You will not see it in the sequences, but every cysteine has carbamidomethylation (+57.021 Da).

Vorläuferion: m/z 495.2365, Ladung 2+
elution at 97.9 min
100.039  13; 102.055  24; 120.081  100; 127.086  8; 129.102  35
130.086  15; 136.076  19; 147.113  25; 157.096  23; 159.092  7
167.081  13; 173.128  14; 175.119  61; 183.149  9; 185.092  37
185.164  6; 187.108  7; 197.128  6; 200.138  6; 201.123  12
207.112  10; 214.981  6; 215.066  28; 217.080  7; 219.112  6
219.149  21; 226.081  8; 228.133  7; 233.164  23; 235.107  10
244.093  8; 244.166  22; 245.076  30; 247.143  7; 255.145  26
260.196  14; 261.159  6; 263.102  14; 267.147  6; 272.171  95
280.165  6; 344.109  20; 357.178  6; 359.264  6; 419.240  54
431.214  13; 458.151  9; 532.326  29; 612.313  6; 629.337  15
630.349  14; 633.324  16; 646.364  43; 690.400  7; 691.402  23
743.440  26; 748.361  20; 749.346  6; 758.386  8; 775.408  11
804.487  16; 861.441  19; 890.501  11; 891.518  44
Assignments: [(175.119, "y1 +R"), (272.171, "y2 +P"), (419.240, "y3 +F"), (532.326, "y4 +L"), (646.364, "y5 +N"), (775.408, "y6 +E"), (100.039, "b1 +[Acetyl]-G"), (215.066, "b2 +D"), (344.109, "b3 +E"), (458.151, "b4 +N"), (255.145, "y2-17"), (629.337, "y5-17"), (758.386, "y6-17"), (200.138, "int. NL-28"), (217.080, "int. DE-28"), (226.081, "int. EN-18"), (228.133, "int. NL"), (233.164, "int. LF-28"), (244.093, "int. EN"), (245.076, "int. DE"), (261.159, "int. LF"), (357.178, "int. ENL"), (102.055, "Imm-E"), (120.081, "Imm-F")]
Possible sequences:
1) [Acetyl]-GDENLFPR - secure, 99%
Share of listed intensity explained: 52%; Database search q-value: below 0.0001; Protein match: PDZ domain-containing protein (DPMN_010109, A0A9D4S0R2); Precursor neutral mass: 988.458 Da

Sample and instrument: The sample under study is from Dreissena rostriformis bugensis. Digestive gland lysed in urea/thiourea/CHAPS buffer, sonicated, reduced, alkylated and trypsin-digested in solution; nano-LC on PepMap C18 (50 cm) with 170 min gradient; Q Exactive HF-X data-dependent acquisition, top 15. The sample was digested using trypsin. Instrument for these spectra: Q Exactive HF-X.